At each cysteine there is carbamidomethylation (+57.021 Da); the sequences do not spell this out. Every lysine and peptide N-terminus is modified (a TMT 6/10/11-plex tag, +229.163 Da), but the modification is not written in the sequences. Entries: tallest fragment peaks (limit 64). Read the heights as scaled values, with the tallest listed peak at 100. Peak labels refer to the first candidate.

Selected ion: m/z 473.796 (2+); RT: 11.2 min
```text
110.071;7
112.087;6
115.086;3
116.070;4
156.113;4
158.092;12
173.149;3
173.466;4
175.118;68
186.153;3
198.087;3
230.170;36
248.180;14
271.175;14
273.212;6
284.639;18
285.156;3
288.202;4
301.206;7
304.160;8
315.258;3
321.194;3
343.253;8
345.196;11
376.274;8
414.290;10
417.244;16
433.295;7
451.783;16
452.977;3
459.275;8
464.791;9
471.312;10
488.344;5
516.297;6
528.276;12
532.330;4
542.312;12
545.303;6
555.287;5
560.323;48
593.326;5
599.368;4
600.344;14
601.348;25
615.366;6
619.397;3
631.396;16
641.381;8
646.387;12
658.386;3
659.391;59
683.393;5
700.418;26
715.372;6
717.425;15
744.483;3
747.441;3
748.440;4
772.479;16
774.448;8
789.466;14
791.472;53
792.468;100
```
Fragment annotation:
mz,ion
175.118,y(1)
288.202,y(2)
646.387,y(6)
301.206,b(1)
459.275,b(3)
560.323,b(4)
659.391,b(5)
772.479,b(6)
158.092,y(1)-NH3
271.175,y(2)-NH3
542.312,b(4)-H2O
641.381,b(5)-H2O
273.212,a(1)
532.330,a(4)
631.396,a(5)
744.483,a(6)
464.791,precursor-H2O²⁺
112.087,immonium R-NH3
230.170,intact tag
Candidates, best first: {"AGTTVLR": "good, 95%"}
Modified residues: only the fixed ones
Molecular formula: C38[13C]4H76N11[15N]O12
Calculated monoisotopic mass: 945.5810 Da
Share of listed intensity explained: 41%
Backbone bonds with an ion: 5 of 6
Source protein: Succinate dehydrogenase cytochrome-like protein (CTHT_0027650, G0S771)
Taxon: Chaetomium thermophilum
Stretches of unproven order: G2-T3

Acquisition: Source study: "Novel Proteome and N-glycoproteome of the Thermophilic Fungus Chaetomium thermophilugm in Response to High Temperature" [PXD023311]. Biological source: Thermochaetoides thermophila. Protein cleavage by trypsin. Spectra were acquired by HCD fragmentation; the instrument was Q Exactive Plus.